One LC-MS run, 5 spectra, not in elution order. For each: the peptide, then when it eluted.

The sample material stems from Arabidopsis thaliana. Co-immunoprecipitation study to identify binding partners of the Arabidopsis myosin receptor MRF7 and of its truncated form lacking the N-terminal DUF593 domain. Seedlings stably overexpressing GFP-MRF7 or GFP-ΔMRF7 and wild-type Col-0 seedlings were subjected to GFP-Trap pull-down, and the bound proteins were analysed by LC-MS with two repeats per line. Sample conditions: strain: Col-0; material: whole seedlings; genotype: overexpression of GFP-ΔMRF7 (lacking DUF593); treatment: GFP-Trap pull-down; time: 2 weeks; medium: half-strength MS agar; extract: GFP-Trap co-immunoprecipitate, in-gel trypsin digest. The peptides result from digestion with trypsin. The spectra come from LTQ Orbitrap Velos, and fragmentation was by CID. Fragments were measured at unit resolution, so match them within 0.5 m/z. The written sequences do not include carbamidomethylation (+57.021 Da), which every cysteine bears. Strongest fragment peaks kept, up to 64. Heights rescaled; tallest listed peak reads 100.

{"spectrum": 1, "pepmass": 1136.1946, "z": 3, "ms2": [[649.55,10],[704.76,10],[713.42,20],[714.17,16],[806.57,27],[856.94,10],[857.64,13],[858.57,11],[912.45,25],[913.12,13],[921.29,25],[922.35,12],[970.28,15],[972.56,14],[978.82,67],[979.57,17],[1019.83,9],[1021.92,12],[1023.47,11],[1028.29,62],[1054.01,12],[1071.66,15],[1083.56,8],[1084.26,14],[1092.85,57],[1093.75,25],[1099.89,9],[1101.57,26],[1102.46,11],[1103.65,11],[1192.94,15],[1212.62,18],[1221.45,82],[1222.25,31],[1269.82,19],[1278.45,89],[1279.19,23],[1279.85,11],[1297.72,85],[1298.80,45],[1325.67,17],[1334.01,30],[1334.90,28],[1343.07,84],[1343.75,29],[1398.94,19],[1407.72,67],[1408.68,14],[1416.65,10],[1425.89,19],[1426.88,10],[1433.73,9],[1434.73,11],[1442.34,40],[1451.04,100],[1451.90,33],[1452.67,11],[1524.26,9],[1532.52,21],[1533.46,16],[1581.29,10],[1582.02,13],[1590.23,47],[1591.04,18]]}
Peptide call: VEDYSEENGEAEVDQTSVKPVENGNANNLQK (prob. 0.99)
Fragment matches:
y(12)^2 649.55
y(13)^2 713.42
y(15)^2 806.57
y(16)^2 856.94
y(17)^2 921.29
y(9) 972.56
y(18)^2 978.82
b(9) 1023.47
y(19)^2 1028.29
y(10)-18 or y(20)-18^2 1083.56
y(20)^2 1092.85
y(10) 1101.57
y(10) isotope 1102.46
y(22)^2 1192.94
y(23)^2 1221.45
y(24)^2 1278.45
y(12) 1297.72
y(12) isotope 1298.80
y(25)^2 1343.07
y(13) 1425.89
y(13) isotope 1426.88
y(27)^2 1451.04
y(28)^2 1532.52
RT: 69.6 min

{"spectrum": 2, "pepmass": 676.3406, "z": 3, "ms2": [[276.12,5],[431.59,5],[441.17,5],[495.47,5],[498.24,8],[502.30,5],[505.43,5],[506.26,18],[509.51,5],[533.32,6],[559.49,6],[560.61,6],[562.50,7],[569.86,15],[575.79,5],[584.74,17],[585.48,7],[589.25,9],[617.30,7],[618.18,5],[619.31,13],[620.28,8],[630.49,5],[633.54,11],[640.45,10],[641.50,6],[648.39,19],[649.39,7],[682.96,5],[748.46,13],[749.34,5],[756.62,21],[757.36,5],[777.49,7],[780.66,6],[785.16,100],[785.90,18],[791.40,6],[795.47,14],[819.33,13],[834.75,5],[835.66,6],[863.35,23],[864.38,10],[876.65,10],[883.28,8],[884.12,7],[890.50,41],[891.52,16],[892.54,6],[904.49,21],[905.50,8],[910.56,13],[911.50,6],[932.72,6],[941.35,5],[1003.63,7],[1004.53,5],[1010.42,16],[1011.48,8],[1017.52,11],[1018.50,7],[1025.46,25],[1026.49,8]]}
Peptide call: ISKEEFGLIFDELDDTR (prob. 0.99)
Fragment matches:
y(2) 276.12
y(4) 506.26
y(9)^2 562.50
y(5) 619.31
b(11)^2 640.45
y(6) 748.46
y(6) isotope 749.34
y(13)^2 785.16
b(7) 791.40
b(14)^2 819.33
y(7) 863.35
y(7) isotope 864.38
b(15)^2 876.65
b(8) 904.49
b(8) isotope 905.50
y(8) 1010.42
y(8) isotope 1011.48
b(9) 1017.52
b(9) isotope 1018.50
RT: 117.3 min

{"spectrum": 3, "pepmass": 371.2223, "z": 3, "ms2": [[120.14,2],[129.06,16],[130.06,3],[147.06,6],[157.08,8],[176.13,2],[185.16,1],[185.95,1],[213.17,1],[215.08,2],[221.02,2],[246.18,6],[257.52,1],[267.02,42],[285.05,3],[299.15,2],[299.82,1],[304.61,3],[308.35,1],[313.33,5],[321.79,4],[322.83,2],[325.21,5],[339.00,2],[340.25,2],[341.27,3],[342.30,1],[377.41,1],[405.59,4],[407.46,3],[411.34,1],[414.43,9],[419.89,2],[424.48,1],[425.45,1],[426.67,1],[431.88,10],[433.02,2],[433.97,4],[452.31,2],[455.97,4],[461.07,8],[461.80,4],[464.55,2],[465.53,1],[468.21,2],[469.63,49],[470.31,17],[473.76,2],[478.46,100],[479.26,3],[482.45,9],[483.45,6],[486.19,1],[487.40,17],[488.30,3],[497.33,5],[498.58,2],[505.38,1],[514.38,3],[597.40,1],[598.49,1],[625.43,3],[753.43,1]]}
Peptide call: GVKPDQQLVK (prob. 0.99)
Fragment matches:
a(2) or y(1)-18 129.06
y(1) 147.06
b(2) 157.08
y(2) 246.18
b(3)-18 267.02
b(3) 285.05
y(3)-18 341.27
y(7)^2 414.43
b(8)^2 433.97
y(4)-17 470.31
y(8)^2 478.46
y(4) 487.40
y(4) isotope 488.30
b(5) 497.33
b(6) 625.43
RT: 15.2 min

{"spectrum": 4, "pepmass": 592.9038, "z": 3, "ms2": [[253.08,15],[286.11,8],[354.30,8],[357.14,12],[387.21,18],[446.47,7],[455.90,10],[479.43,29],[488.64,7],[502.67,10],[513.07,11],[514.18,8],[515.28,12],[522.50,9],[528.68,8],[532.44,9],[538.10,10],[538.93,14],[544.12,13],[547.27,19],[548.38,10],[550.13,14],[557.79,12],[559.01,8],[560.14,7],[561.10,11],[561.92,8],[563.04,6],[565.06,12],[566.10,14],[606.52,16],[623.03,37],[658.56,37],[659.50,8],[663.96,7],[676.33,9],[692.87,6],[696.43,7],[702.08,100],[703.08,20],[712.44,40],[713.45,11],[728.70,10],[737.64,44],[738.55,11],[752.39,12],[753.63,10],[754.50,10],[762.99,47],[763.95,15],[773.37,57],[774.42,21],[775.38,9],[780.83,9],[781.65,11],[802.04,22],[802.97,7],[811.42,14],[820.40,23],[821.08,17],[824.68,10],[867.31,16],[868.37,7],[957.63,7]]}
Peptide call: HDTPDGEDHPECPDR (prob. 0.99)
Fragment matches:
b(2) 253.08
y(3) 387.21
y(7)^2 455.90
b(9)^2 502.67
y(4) 547.27
y(10)^2 606.52
y(11)^2 663.96
y(5) 676.33
y(12)^2 712.44
b(7) 752.39
y(13)^2 762.99
y(6) 773.37
y(6) isotope 774.42
b(14)^2 802.04
y(14)^2 820.40
b(8) 867.31
b(8) isotope 868.37
RT: 12.5 min

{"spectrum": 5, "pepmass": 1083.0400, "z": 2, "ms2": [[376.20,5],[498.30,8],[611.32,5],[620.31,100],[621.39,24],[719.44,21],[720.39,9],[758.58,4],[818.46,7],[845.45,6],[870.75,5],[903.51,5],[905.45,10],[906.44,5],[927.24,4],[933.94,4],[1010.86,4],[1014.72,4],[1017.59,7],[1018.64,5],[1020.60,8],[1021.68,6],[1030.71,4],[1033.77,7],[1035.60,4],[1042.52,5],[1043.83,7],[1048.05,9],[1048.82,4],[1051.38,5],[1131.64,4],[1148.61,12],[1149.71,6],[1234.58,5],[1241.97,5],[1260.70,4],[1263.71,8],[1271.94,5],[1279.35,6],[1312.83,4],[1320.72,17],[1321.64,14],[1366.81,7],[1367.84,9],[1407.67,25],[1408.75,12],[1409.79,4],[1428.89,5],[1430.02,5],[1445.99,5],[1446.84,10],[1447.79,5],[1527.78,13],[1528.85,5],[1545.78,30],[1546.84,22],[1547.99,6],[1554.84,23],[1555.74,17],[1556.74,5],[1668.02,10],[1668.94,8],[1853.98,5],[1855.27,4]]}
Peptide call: TPIWIFSGDQDSVVPFGGSR (prob. 0.99)
Fragment matches:
y(4) 376.20
b(4) 498.30
b(5) 611.32
y(6) 620.31
y(6) isotope 621.39
y(7) 719.44
y(7) isotope 720.39
b(6) 758.58
y(8) 818.46
b(7) 845.45
y(9) 905.45
y(9) isotope 906.44
b(9) 1017.59
b(9) isotope 1018.64
y(10) 1020.60
y(10) isotope 1021.68
y(11)-17 1131.64
y(11) 1148.61
y(11) isotope 1149.71
b(11) 1260.70
y(12) 1263.71
y(13) 1320.72
y(13) isotope 1321.64
y(14) 1407.67
y(14) isotope 1408.75
b(13) 1446.84
b(13) isotope 1447.79
b(14)-18 1527.78
b(14) 1545.78
b(14) isotope 1546.84
y(15) 1554.84
y(15) isotope 1555.74
y(16) 1668.02
y(16) isotope 1668.94
y(17) 1853.98
RT: 127.6 min